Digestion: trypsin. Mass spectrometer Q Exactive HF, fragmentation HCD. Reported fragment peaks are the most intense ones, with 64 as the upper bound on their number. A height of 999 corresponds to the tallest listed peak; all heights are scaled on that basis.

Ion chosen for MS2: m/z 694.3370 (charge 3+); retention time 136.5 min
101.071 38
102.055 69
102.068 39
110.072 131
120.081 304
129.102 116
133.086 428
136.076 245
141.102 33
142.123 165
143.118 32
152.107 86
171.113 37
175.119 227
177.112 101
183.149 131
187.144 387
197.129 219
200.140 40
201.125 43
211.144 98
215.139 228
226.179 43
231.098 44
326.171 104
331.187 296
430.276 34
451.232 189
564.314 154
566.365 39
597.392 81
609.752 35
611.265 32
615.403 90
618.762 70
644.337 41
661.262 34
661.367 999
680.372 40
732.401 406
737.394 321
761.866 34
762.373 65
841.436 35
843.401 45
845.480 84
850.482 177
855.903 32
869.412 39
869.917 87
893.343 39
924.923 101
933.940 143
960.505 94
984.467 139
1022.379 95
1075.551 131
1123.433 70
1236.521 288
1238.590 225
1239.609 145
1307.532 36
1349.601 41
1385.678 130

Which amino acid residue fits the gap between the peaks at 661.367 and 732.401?
A difference of 71.034 is observed; it matches alanine (A), residue mass 71.037.

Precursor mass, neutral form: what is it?
From (m/z − 1.00728) × 3 we get 2079.989 Da.

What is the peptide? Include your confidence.
  LTEAGSHFYDDIAPLFER | 0.99

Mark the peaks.
661.37 (y(5)), 732.40 (y(6)), 187.14 (a(2)), 120.08 (imm F), 331.19 (y(5) 2+), 1236.52 (b(11)), 136.08 (imm Y), 215.14 (b(2)), 175.12 (y(1)), 1238.59 (y(10)), 197.13 (b(2)-H2O), 451.23 (y(3)), 564.31 (y(4)), 933.94 (y(16) 2+), 984.47 (y(17) 2+), 110.07 (imm H), 1075.55 (y(9)), 183.15 (internal-PL-CO), 1385.68 (y(11)), 326.17 (b(3)-H2O), 924.92 (y(16)-H2O 2+), 211.14 (internal-PL), 960.51 (y(8)), 845.48 (y(7)), 618.76 (b(11) 2+), 102.06 (imm E), 843.40 (b(8)), 231.10 (internal-TE), 1349.60 (b(12)), 644.34 (y(5)-NH3), 869.41 (y(15) 2+), 609.75 (b(11)-H2O 2+), 761.87 (y(12) 2+)

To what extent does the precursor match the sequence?
Calculated m/z 694.3373 implies an error of -0.5 ppm.

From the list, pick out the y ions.
y1, y3, y4, y5, y6, y7, y8, y9, y10, y11, y12, y15, y16 and y17.

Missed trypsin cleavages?
The peptide contains none.

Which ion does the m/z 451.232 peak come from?
m/z 451.232 represents y(3), namely the last 3 residues (FER), charge 1+.